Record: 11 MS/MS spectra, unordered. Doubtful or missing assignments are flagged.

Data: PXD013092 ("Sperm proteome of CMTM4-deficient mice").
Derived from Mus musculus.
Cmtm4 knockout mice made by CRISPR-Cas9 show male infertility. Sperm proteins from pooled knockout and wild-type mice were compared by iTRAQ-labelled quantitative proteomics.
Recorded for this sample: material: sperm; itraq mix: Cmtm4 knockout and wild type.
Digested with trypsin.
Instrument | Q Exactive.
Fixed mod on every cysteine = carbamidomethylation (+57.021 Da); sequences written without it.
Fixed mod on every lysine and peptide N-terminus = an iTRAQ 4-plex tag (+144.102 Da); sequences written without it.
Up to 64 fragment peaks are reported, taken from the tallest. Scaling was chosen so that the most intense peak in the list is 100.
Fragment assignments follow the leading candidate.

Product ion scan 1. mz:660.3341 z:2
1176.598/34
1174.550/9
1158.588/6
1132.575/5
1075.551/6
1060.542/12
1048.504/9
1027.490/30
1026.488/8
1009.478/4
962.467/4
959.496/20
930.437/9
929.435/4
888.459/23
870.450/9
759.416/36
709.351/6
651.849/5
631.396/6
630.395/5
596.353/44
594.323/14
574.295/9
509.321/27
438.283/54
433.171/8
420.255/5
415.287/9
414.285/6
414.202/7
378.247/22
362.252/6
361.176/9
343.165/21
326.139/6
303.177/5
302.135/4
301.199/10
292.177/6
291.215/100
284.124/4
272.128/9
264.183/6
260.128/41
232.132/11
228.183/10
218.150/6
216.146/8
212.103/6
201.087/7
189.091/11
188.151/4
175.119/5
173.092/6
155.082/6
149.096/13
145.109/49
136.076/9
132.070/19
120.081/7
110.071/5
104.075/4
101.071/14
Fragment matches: 120.081 imm. F, 136.076 imm. Y, 145.109 intact tag, 264.183 a1, 291.215 y1, 292.177 b1, 378.247 y2, 433.171 int. PGYD, 594.323 y4, 709.351 y5, 929.435 y7, 930.437 y7 iso1, 1026.488 y8, 1027.490 y8 iso1
Top candidate: FPGYDSESK selected as M+2 (99%)
Intensity explained: 32%

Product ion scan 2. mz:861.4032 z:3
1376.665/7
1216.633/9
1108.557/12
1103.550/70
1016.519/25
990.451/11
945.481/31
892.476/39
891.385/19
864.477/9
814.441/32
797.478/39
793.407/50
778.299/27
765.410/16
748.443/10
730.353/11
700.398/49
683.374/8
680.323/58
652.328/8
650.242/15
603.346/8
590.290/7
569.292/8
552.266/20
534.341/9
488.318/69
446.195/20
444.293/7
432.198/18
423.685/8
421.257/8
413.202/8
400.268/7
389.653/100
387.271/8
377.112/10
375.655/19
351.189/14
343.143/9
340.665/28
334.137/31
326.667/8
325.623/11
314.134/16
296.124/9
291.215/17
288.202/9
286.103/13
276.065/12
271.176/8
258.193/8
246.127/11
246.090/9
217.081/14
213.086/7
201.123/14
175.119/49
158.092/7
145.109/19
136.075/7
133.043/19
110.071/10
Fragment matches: 110.071 imm. H, 133.043 imm. C(cam), 145.109 intact tag, 158.092 y1-NH3, 175.119 y1, 201.123 int. VT, 213.086 int. PD, 217.081 int. TD, 246.090 int. MN, 271.176 y2-NH3, 276.065 int. DC, 288.202 y2, 296.124 int. PDT-H2O, 314.134 int. PDT, 325.623 b4²⁺, 340.665 b5-H3PO4²⁺, 343.143 int. MNP, 351.189 b2-H2O, 377.112 int. TDC, 387.271 y3, 389.653 b5²⁺, 413.202 int. PDTV, 446.195 b6²⁺, 488.318 y4, 552.266 b4-H3PO4, 603.346 y5, 650.242 b4, 680.323 b5-H3PO4, 683.374 y6-NH3, 700.398 y6, 778.299 b5, 793.407 b6-H3PO4, 814.441 y7, 891.385 b6, 892.476 b7-H3PO4, 945.481 y8, 990.451 b7, 1016.519 y9, 1103.550 y10, 1108.557 b9-H3PO4, 1216.633 y11, 1376.665 y12
Top candidate: SHS(+79.97)NQLVTDCISAMNPDTVLR (15%); alternatively S(+79.97)HSNQLVTDCISAMNPDTVLR (15%)

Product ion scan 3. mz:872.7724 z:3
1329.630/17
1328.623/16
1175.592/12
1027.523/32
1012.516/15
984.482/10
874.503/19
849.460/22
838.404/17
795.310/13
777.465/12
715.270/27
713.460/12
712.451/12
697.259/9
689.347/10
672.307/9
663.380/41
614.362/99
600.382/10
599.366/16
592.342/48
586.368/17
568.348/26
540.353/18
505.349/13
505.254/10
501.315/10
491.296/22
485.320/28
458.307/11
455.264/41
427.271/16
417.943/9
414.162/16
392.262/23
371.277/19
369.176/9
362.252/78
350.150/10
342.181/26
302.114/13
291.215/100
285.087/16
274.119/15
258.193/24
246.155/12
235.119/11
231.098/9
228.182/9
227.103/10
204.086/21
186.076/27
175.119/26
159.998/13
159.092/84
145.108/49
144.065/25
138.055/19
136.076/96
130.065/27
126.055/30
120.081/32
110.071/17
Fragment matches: 136.076 imm. Y, 145.108 intact tag, 159.092 imm. W, 227.103 int. EP, 231.098 int. TE, 258.193 b1, 274.119 int. DW-CO, 291.215 y1, 302.114 int. DW, 350.150 int. YW, 362.252 y2, 371.277 b2, 414.162 int. PSND, 485.320 b3, 491.296 y3, 586.368 a4, 592.342 y4, 614.362 b4, 663.380 y5, 715.270 int. PSNDWD, 849.460 y6, 1012.516 y7, 1027.523 b8, 1175.592 y8, 1328.623 b10, 1329.630 b10 iso1
Top candidate: LINEPSNDWDIYYWATEAK (90%)
Precursor mass error: +6.3 ppm | Intensity explained: 59%

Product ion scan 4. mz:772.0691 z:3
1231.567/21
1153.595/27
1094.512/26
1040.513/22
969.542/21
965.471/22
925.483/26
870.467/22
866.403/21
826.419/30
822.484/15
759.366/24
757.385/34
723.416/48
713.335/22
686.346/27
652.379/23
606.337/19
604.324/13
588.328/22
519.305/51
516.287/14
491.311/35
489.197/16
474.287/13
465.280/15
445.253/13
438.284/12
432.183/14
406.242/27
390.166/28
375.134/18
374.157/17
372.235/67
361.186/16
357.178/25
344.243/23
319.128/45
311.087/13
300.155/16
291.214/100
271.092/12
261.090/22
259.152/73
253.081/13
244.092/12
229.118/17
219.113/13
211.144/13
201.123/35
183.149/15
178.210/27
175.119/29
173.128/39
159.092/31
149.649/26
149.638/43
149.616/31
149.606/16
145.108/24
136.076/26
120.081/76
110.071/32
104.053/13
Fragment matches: 110.071 imm. H, 136.076 imm. Y, 145.108 intact tag, 175.119 y1, 361.186 b2, 445.253 y5, 686.346 b5, 757.385 b6, 866.403 y8, 870.467 b7, 965.471 y9, 969.542 b8, 1094.512 y10, 1231.567 y11
Top candidate: DTPLDAIVIHEVYEEGAAAR selected as M+1 (99%)
Intensity explained: 20%

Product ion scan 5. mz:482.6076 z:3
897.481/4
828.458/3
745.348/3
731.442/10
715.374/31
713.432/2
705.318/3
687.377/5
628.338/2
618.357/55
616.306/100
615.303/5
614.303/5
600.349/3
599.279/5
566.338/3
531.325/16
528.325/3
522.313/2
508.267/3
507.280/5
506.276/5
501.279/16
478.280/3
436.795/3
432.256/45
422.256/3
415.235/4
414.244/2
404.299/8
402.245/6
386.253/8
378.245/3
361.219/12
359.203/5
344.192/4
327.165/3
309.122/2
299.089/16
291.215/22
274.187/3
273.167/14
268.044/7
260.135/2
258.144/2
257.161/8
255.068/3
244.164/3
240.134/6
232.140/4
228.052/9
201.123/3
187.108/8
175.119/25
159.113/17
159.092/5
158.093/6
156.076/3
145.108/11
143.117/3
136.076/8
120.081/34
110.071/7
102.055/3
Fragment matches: 145.108 intact tag, 158.093 y1-NH3, 159.113 int. SV-CO, 175.119 y1, 187.108 int. SV, 201.123 int. LS, 240.134 int. SVA-H2O, 257.161 y2-NH3, 258.144 int. SVA, 273.167 b1, 274.187 y2, 344.192 y3-NH3, 361.219 y3, 386.253 b2, 414.244 y4-H2O, 432.256 y4, 501.279 b3, 531.325 y5, 599.279 b4-NH3, 600.349 y6-H2O, 616.306 b4, 618.357 y6, 687.377 a5, 713.432 y7-H2O, 715.374 b5, 731.442 y7, 828.458 b6, 897.481 b7-H2O
Top candidate: QIDDVLSVASVR (99%)
Precursor mass error: +0.2 ppm | Intensity explained: 67%

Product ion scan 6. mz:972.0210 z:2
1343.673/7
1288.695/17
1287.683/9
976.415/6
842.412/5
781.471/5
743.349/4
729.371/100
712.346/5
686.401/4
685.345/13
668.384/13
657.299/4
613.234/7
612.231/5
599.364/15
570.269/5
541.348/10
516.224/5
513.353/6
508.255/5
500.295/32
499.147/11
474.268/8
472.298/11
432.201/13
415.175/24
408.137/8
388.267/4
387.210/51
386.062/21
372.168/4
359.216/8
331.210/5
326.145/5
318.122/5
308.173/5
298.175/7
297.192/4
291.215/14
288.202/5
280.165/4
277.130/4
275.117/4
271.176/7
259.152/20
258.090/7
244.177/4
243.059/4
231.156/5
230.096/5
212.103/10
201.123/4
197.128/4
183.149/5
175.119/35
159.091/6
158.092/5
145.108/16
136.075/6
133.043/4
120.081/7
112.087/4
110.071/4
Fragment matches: 112.087 imm. R-NH3, 133.043 imm. C(cam), 145.108 intact tag, 158.092 y1-NH3, 159.091 imm. W, 175.119 y1, 197.128 int. PV, 201.123 int. SL, 230.096 int. PC-CO, 231.156 a1, 258.090 int. PC, 259.152 b1, 280.165 int. PVT-H2O, 298.175 int. PVT, 318.122 y2-NH3, 359.216 a2, 387.210 b2, 415.175 y3-NH3, 432.201 y3, 472.298 a3, 500.295 b3, 516.224 y4-NH3, 599.364 b4, 668.384 b5-H2O, 686.401 b5, 712.346 y6-NH3, 729.371 y6, 781.471 b6-H2O, 1343.673 y11
Top candidate: NQIVSLLWDPVTPCR selected as M+1 (99%)
Intensity explained: 64%

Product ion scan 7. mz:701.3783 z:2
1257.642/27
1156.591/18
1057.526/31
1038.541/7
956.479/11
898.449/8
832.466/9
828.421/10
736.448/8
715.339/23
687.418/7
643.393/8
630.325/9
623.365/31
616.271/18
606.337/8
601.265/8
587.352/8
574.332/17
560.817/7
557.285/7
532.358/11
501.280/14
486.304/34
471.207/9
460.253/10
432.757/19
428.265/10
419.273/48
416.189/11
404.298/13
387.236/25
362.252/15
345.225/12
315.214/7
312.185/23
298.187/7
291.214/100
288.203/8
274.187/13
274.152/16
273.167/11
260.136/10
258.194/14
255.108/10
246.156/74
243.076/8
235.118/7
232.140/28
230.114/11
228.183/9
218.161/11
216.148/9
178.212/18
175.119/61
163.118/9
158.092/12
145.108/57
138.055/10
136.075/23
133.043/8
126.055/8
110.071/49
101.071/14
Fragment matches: 101.071 imm. Q, 145.108 intact tag, 158.092 y1-NH3, 175.119 y1, 218.161 a1, 246.156 b1, 345.225 b2, 416.189 y4, 428.265 b3-H2O, 574.332 b4, 616.271 y6, 687.418 b5, 715.339 y7, 828.421 y8, 956.479 y9, 1057.526 y10, 1156.591 y11
Top candidate: TVTQLVAED(-18.01)GSR (50%); alternatively TVTQLVAEDGS(-18.01)R (35%)

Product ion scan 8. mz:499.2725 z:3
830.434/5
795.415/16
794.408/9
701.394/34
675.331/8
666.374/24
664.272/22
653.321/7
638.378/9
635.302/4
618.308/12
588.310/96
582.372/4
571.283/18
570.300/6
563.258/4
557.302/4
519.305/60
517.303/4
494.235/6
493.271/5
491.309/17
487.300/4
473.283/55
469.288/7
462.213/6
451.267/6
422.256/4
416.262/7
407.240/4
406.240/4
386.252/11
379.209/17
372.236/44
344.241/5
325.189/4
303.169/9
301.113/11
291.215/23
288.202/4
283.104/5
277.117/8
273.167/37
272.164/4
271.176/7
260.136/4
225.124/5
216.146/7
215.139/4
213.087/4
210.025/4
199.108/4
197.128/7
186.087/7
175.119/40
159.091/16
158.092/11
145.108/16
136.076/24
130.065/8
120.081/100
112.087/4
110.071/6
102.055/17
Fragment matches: 102.055 imm. E, 112.087 imm. R-NH3, 120.081 imm. F, 145.108 intact tag, 158.092 y1-NH3, 175.119 y1, 186.087 int. GQ, 271.176 y2-NH3, 273.167 b1, 277.117 int. FE, 288.202 y2, 301.113 int. N(+0.98)GQ, 344.241 a2, 372.236 b2, 416.262 y3, 473.283 y4, 491.309 a3, 493.271 precursor-H2O³⁺, 519.305 b3, 571.283 y5-NH3, 588.310 y5, 638.378 a4, 666.374 b4, 701.394 y6, 795.415 b5, 830.434 y7
Top candidate: QVFFELN(+0.98)GQLR (99%)
Precursor mass error: +0.3 ppm | Intensity explained: 69%

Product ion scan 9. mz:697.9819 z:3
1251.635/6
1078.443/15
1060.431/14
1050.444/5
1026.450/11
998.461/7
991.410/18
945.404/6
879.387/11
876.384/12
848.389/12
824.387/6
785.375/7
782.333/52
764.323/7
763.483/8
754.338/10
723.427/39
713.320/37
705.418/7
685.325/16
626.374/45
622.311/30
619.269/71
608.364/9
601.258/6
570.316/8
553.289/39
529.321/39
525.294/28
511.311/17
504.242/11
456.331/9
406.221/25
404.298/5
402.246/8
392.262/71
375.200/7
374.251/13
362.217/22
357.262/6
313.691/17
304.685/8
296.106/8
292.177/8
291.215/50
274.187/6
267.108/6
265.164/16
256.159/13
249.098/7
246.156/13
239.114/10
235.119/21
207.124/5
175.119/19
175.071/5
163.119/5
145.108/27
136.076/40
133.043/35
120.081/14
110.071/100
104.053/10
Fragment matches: 104.053 imm. M, 110.071 imm. H, 120.081 imm. F, 133.043 imm. C(cam), 136.076 imm. Y, 145.108 intact tag, 207.124 int. PH-CO, 235.119 int. PH, 239.114 int. HT, 256.159 y3-H2O²⁺, 265.164 y3²⁺, 274.187 y1-NH3, 291.215 y1, 292.177 b1, 304.685 y4-H2O²⁺, 313.691 y4²⁺, 362.217 y5²⁺, 374.251 y2-H2O, 392.262 y2, 406.221 b3, 511.311 y3-H2O, 525.294 a4, 529.321 y3, 553.289 b4, 608.364 y4-H2O, 626.374 y4, 685.325 a5, 705.418 y5-H2O, 713.320 b5, 723.427 y5, 848.389 a6, 876.384 b6, 991.410 b7, 1050.444 a8, 1060.431 b8-H2O, 1078.443 b8
Top candidate: FGGFCYN(+0.98)SMCPPHTK (99%)
Precursor mass error: -0.8 ppm | Intensity explained: 71%

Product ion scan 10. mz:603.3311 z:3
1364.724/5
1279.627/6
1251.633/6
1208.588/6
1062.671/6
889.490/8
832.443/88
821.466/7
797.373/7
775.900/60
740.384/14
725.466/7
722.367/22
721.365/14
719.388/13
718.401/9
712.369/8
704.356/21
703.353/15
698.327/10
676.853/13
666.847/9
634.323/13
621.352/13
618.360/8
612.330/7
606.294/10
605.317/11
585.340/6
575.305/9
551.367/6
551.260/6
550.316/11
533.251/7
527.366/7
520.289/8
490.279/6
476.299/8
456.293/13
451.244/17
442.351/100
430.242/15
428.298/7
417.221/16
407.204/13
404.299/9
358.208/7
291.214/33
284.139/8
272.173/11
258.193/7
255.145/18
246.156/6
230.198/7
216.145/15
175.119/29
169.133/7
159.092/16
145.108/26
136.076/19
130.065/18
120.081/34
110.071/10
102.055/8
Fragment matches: 102.055 imm. E, 120.081 imm. F, 145.108 intact tag, 175.119 y1, 230.198 a1, 255.145 y2-NH3, 258.193 b1, 272.173 y2, 456.293 y4, 476.299 b3, 585.340 y5, 666.847 y12²⁺, 740.384 y13²⁺, 775.900 y14²⁺
Top candidate: LAFLNVQAAEEALPR and a sodium ion in place of a proton (+21.982 Da), position not fixed by the fragments (90%)

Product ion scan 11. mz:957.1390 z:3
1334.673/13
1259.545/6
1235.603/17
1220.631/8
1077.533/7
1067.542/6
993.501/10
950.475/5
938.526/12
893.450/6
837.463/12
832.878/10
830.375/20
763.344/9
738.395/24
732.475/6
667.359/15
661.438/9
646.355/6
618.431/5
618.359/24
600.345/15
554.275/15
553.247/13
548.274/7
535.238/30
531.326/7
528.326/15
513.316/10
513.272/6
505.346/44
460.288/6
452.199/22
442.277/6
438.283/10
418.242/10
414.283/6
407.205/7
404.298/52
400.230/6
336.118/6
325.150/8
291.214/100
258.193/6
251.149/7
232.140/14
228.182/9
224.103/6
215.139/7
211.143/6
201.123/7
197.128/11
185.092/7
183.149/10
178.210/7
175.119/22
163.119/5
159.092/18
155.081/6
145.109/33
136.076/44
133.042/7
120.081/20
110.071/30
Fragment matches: 110.071 imm. H, 120.081 imm. F, 133.042 imm. C(cam), 145.109 intact tag, 159.092 imm. W, 175.119 y1, 400.230 b3-H2O, 418.242 b3, 513.316 b4-H2O, 531.326 b4, 600.345 b5-H2O, 618.359 b5, 830.375 y6, 950.475 precursor-H2O³⁺, 1259.545 y10
Top candidate: VSSISPGSTTLLSSFGAWDHICNMR selected as M+2 (90%)
Intensity explained: 26%